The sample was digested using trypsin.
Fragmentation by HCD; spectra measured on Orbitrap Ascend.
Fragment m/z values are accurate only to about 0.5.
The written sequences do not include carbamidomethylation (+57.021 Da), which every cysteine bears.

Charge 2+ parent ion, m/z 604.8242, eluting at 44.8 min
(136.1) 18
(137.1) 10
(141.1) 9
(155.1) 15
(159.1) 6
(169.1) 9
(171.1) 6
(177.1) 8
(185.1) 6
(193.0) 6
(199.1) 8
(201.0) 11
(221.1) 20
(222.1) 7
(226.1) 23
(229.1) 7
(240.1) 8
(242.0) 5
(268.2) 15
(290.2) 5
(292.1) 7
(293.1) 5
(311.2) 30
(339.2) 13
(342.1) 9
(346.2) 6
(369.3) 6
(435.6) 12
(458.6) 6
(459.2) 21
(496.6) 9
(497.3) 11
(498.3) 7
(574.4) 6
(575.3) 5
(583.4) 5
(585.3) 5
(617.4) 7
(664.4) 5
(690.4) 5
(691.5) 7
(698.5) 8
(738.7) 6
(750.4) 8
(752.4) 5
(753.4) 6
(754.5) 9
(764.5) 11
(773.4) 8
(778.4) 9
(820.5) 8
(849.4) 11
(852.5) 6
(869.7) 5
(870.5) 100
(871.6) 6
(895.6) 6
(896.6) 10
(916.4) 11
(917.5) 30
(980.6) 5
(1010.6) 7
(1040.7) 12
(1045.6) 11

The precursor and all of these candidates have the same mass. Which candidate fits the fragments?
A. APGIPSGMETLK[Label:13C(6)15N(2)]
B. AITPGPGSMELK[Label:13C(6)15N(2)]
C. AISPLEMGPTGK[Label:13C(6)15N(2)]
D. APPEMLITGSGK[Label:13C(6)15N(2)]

Option A.

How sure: 99%
Peaks accounted for:
870.5 y8
311.2 a4
226.1 b3
155.1 y1
268.2 y2
339.2 b4
1040.7 y10
169.1 b2
141.1 a2
773.4 y7
871.6 y8 13C
369.3 y3
852.5 y8-18